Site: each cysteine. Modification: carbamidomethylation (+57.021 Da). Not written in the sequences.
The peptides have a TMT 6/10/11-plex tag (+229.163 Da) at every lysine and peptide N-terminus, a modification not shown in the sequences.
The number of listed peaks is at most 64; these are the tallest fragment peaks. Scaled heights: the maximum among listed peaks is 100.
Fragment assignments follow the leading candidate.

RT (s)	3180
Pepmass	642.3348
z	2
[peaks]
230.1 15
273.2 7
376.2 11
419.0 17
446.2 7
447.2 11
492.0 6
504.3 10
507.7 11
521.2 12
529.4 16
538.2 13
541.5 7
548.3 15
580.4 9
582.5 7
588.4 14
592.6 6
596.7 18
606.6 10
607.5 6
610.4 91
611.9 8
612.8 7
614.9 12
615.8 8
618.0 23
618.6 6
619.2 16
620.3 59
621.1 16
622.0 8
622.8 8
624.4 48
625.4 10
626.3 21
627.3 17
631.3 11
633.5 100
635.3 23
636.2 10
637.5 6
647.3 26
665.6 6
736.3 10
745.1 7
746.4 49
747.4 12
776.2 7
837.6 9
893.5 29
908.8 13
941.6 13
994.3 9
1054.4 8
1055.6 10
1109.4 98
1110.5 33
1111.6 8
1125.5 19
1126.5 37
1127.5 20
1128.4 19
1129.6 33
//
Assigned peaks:
273.2,y2-NH3
447.2,b2
521.2,y4-NH3
538.2,y4
548.3,b3
620.3,y5-NH3
621.1,y5-NH3 M+1
633.5,p-H2O++
637.5,y5
647.3,b4
736.3,y6
746.4,b5
747.4,b5 M+1
837.6,y7
893.5,b6
994.3,b7
1109.4,b8
1110.5,b8 M+1
Peptide candidates:
1. GCTVVFTDR, 99%
Mods: only the fixed ones; Chemical formula: C52[13C]4H91N14[15N]O17S; Monoisotopic mass: 1282.6543 Da; Error: +0.6 ppm; Backbone bonds with an ion: 7 of 8; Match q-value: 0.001; Source protein: T-cell activation inhibitor, mitochondrial (TCAIM, Q66JZ4); Residues: 266-274; Protein's organism: Mus musculus; Observed mass: 1282.655 Da

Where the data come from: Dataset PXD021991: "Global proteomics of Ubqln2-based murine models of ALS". The study's record names Homo sapiens and Mus musculus. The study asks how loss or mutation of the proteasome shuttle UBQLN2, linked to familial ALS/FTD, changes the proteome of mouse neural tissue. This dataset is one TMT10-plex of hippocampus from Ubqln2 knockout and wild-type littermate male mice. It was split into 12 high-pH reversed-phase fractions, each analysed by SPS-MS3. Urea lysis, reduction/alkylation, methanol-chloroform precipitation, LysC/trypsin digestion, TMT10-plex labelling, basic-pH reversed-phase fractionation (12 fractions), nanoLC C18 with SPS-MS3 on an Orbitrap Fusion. Recorded for this sample: material: hippocampus; tmt channels: Ubqln2 knockout and wild type littermates mixed; method: TMT10-plex SPS-MS3, Orbitrap Fusion; fraction: 3. Proteins were digested with trypsin. Fragmentation mode: CID. Fragments were measured at unit resolution, so match them within 0.5 m/z.